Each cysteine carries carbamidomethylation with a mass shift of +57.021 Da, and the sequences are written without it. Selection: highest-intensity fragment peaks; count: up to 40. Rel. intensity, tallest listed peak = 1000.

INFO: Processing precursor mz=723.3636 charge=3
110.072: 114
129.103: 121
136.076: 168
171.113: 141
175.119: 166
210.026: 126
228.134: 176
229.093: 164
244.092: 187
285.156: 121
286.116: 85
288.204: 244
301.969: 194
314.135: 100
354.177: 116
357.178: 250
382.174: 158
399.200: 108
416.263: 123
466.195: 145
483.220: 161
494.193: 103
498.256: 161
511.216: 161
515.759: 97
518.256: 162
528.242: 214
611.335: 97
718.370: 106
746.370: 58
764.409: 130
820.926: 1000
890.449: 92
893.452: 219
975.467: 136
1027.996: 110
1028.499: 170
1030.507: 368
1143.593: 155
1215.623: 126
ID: IGNNEPSELAIHENAYGLAR
Assignment confidence: confident, 99%
Mods: none
Theoretical neutral mass: 2167.0658 Da
Share of listed intensity explained: 65%
Neutral mass: 2167.069 Da
Order taken from the database: P6-A10, N14-Y16, G17-A19
Matched peaks:
110.072: 114 [immonium H]
129.103: 121 [n/a]
136.076: 168 [immonium Y]
171.113: 141 [b2]
175.119: 166 [y1]
210.026: 126 [n/a]
228.134: 176 [n/a]
229.093: 164 [internal NN]
244.092: 187 [internal NE]
285.156: 121 [b3]
286.116: 85 [internal GNN]
288.204: 244 [n/a]
301.969: 194 [n/a]
314.135: 100 [internal EPS]
354.177: 116 [n/a]
357.178: 250 [n/a]
382.174: 158 [b4-NH3]
399.200: 108 [b4]
416.263: 123 [y4]
466.195: 145 [n/a]
483.220: 161 [n/a]
494.193: 103 [n/a]
498.256: 161 [internal PSELA]
511.216: 161 [b5-NH3]
515.759: 97 [y9++]
518.256: 162 [n/a]
528.242: 214 [b5]
611.335: 97 [n/a]
718.370: 106 [n/a]
746.370: 58 [n/a]
764.409: 130 [y7]
820.926: 1000 [y15++]
890.449: 92 [n/a]
893.452: 219 [y8]
975.467: 136 [n/a]
1027.996: 110 [y19++]
1028.499: 170 [y19++ iso1]
1030.507: 368 [y9]
1143.593: 155 [y10]
1215.623: 126 [n/a]

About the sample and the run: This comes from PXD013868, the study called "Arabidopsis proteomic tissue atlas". The sample originates from Arabidopsis thaliana. Sample conditions: strain: Columbia-0; genotype: wild type. The proteins were cleaved with trypsin. MS instrument: Q Exactive HF | fragmentation: HCD.